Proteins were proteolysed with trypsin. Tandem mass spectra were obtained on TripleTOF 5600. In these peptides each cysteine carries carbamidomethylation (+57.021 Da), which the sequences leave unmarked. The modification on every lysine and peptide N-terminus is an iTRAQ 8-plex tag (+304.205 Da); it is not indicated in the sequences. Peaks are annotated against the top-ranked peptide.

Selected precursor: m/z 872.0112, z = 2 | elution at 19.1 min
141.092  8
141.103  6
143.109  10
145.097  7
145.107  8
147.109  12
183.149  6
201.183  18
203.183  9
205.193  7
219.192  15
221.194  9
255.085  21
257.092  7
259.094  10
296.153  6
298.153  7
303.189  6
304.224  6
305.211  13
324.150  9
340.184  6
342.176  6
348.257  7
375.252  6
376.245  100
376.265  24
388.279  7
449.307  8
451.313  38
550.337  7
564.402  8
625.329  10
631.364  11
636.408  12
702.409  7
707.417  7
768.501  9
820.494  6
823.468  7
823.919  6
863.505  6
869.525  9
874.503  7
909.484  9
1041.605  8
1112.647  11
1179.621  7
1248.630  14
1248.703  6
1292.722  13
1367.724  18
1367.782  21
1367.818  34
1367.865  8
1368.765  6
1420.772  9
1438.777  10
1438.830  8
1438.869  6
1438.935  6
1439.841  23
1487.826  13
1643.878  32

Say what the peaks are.
b1 = 376.245, y1 = 451.313, y11 = 1367.782, intact tag = 305.211, b11 = 1292.722, y8 = 1112.647, b4 = 631.364, y4 = 768.501, y5 = 869.525, y7 = 1041.605, y2 = 564.402, a1 = 348.257, b5 = 702.409, b10 = 1179.621, b7 = 874.503, p-NH3²⁺ = 863.505

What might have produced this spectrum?
APSAATATGFLK - 0.99

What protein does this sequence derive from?
2-oxoglutarate dehydrogenase, mitochondrial (Ahy_A04g017206, A0A445DAD3), residues 1017 to 1028.

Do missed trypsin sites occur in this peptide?
The peptide contains none.